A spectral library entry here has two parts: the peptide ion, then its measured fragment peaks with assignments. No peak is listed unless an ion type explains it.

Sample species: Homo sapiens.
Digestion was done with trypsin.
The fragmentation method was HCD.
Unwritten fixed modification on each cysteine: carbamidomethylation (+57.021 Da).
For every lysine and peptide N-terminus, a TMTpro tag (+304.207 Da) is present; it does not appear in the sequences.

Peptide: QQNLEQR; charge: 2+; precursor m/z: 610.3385
157.108 (72) = y1-H2O, 158.092 (216) = y1-NH3, 175.119 (851) = y1, 285.166 (53) = y2-H2O, 286.150 (266) = y2-NH3
303.177 (999) = y2, 305.214 (131) = whole tag, 356.193 (72) = int(QNL), 405.278 (60) = a1, 432.219 (76) = y3
433.272 (410) = b1, 545.303 (120) = y4, 561.330 (216) = b2, 601.330 (50) = parent-H2O 2+, 601.825 (160) = parent-NH3 2+
642.318 (114) = y5-NH3, 647.379 (88) = a3, 659.345 (132) = y5, 675.372 (489) = b3, 760.461 (90) = a4
770.378 (62) = y6-NH3, 787.403 (191) = y6, 788.456 (272) = b4, 889.503 (48) = a5, 900.472 (67) = b5-NH3
917.498 (441) = b5, 1045.556 (54) = b6
How sure: 0.99